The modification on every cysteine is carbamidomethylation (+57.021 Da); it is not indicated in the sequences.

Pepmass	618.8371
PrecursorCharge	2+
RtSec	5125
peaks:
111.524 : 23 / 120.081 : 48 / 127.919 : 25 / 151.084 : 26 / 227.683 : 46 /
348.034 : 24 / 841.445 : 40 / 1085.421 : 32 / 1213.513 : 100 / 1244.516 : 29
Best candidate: AAPREEPLTPR
Posterior probability: 60%
Also possible: another sequence or form, 40%
Observed mass: 1235.660 Da
Ion assignments: 841.45 = y7

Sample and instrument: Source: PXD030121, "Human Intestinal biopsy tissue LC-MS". Sample organism: Homo sapiens. Experimental condition: material: colon biopsy tissue; clinical group: severe ulcerative colitis; treatment: none (no infliximab history). Proteins were cut into peptides with trypsin. Note that the data were acquired on Orbitrap Exploris 480 with HCD fragmentation.